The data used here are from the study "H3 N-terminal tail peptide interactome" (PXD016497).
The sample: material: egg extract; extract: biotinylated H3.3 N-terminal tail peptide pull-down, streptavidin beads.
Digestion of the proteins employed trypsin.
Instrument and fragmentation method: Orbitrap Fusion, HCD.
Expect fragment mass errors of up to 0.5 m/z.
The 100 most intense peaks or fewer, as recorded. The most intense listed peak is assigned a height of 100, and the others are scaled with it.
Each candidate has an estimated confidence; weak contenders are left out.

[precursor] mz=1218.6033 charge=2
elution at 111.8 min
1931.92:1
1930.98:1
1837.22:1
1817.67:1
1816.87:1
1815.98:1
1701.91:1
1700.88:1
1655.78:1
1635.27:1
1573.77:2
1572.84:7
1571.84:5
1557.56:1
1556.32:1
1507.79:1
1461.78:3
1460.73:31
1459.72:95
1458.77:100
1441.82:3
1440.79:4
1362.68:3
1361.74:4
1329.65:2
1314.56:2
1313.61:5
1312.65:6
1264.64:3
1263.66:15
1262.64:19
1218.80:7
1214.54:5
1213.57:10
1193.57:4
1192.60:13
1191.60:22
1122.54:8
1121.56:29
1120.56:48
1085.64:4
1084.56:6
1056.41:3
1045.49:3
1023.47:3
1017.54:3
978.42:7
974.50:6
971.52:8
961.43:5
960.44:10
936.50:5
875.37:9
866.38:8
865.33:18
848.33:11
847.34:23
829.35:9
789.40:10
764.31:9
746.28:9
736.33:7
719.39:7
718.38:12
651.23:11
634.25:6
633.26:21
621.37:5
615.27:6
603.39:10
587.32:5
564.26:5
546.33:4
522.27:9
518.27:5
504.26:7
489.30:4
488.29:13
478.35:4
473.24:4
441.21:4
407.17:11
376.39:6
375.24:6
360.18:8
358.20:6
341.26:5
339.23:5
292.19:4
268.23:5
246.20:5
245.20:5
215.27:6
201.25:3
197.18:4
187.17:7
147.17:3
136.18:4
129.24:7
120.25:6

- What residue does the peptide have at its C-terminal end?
  K (lysine).

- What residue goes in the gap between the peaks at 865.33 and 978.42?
  It works out to 113.09, which fits leucine or isoleucine (L/I) (residue mass 113.08).

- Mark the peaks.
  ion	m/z
y1	147.17
a2	187.17
b2-H2O	197.18
b2	215.27
y2	246.20
b4-H2O	341.26
y3-NH3	358.20
y3	375.24
a5	478.35
y4 or b5-H2O	488.29
y5	603.39
b6	621.37
b7-H2O	718.38
b7	736.33
y6	789.40
b8-H2O	847.34
b8-H2O isotope	848.33
b8	865.33
b8 isotope	866.38
y7	936.50
b9-H2O	960.44
b9	978.42
y8	1023.47
y9	1120.56
y9 isotope	1121.56
y10	1191.60
y10 isotope	1192.60
y11	1262.64
y11 isotope	1263.66
y12	1361.74
y12 isotope	1362.68
y13-H2O	1440.79
y13	1458.77
y13 isotope	1459.72
y14	1571.84
y15	1700.88
y15 isotope	1701.91

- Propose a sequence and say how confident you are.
  TLSGFDDEIPVAAPSFWDLEVK
Conf.: high

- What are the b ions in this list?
  b2, b6, b7, b8 and b9.

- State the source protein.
  XlZPA protein (xlZPA, Q32N43), residues 151 to 172 (other genes whose proteins hold it: 2).

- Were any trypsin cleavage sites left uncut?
  No site was missed.

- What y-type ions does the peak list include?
  y1, y2, y3, y5, y6, y7, y8, y9, y10, y11, y12, y13, y14 and y15.